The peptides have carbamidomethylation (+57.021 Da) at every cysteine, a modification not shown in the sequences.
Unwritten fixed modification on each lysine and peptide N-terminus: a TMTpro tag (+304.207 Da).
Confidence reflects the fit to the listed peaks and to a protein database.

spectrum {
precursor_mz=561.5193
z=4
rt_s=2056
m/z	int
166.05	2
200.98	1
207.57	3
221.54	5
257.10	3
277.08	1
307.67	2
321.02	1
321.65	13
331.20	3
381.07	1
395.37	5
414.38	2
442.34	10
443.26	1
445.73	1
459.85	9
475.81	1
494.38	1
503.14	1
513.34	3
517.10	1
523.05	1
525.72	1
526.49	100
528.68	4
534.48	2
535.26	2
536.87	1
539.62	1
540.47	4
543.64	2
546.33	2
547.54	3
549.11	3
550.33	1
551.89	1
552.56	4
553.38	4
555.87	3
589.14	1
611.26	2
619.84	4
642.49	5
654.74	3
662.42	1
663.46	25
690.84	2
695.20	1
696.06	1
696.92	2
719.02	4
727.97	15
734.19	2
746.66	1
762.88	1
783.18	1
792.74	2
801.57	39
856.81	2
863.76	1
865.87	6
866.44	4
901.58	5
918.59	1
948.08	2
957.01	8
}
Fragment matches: 331.20 [y2], 555.87 [y9++], 619.84 [y10++], 663.46 [y11++], 727.97 [y12++], 801.57 [y13++], 865.87 [y14++], 442.34 [b1], 513.34 [b2], 642.49 [b3], 321.65 [b3++], 395.37 [b4++], 459.85 [b5++], 957.01 [b14++], 443.26 [b1 13C]
Putative peptide: HAEFESQCAQYAADRR
Confidence: confident, 99%
Alternatives: none
Molecular formula: C88[13C]7H144N28[15N]2O31S
Calculated monoisotopic mass: 2242.0510 Da
Mass error: -1.3 ppm
Explained intensity: 42%
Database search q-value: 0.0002
Protein match: Neurobeachin (Nbea, Q9EPN1)
Observed mass: 2242.048 Da
Residues whose order the peaks leave open: C8-D14

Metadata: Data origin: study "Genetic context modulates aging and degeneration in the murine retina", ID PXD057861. Organism(s): Mus musculus. Sample conditions: material: retina; mixed conditions: nine mouse strains at 4, 12 and 18 months, both sexes, plus pooled carrier channel. Digestion protease: trypsin. Instrument: Orbitrap Eclipse; fragmentation: CID. Low-resolution MS/MS; allow 0.5 m/z on fragment masses.